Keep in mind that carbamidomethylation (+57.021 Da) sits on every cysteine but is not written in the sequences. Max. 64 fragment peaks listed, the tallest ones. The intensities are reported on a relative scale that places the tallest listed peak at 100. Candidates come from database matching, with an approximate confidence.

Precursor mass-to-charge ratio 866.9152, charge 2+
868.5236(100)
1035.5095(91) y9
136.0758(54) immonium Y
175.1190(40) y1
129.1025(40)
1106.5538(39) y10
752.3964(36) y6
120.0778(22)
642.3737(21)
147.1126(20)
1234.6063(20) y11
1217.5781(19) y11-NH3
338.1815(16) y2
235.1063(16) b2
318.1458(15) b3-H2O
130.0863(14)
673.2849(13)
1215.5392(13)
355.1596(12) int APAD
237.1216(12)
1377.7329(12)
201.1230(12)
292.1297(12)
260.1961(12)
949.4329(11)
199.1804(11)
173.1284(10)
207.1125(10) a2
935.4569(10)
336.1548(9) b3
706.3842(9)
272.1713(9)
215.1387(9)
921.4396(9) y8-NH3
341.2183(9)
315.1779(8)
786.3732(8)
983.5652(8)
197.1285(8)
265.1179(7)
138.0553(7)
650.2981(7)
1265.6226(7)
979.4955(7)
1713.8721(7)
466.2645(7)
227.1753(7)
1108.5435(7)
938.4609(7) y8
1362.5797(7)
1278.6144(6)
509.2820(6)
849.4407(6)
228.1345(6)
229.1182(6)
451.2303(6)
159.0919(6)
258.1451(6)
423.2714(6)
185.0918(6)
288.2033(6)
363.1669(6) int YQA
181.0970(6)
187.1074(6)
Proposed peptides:
1. YATYQAPADTLAEYR - 99%
Formula: C78H113N19O26
Calculated mass: 1731.8104 Da
Precursor mass error: +3.1 ppm
Backbone bonds with an ion: 9 of 14
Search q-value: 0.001
Neutral mass: 1731.816 Da
Cleavage: one end was not made by the enzyme
Order taken from the database: Y1-A2, A8-D9, T10-E13

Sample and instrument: organism=Schistosoma mansoni. Sample details: material: male head; time: adult, 45 days after mouse infection; sex: male. Enzyme used for proteolysis: trypsin.